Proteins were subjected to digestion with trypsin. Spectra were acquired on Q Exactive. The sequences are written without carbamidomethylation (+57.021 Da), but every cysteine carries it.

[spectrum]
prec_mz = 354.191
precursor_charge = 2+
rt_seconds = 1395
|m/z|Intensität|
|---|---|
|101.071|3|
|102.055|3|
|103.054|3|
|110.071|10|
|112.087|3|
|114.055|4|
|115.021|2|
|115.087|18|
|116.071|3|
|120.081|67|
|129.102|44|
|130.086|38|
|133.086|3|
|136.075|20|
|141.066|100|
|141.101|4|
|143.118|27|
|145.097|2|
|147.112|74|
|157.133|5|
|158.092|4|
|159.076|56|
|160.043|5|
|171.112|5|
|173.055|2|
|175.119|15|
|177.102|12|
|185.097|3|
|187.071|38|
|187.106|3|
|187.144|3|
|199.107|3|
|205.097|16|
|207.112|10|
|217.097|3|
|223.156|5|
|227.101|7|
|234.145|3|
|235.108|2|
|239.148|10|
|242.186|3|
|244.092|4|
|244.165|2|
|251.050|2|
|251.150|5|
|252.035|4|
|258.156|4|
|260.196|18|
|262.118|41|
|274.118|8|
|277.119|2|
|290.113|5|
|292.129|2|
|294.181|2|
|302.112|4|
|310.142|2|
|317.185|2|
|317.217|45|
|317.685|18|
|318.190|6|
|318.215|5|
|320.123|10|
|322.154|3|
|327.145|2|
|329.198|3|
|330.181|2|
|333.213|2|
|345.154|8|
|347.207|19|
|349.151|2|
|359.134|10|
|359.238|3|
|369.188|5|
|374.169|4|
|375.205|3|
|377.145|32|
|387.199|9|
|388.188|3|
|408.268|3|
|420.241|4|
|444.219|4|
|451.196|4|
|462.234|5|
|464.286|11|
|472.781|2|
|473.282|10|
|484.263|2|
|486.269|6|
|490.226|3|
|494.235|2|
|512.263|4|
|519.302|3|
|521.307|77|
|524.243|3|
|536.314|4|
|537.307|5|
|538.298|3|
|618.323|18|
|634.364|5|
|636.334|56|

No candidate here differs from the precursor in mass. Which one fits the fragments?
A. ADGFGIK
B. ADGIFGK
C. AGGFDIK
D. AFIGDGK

Answer: A (ADGFGIK).

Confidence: 0.99
Annotated peaks: 120.081 imm(F), 129.102 y1-H2O, 130.086 y1-NH3, 143.118 int(GI-CO), 147.112 y1, 159.076 a2, 171.112 int(GI), 173.055 int(DG), 177.102 int(GF-CO), 187.071 b2, 205.097 int(GF), 242.186 y2-H2O, 244.092 b3, 260.196 y2, 262.118 int(GFG), 317.217 y3, 320.123 int(DGF), 377.145 int(DGFG), 464.286 y4, 521.307 y5, 618.323 y6-H2O, 636.334 y6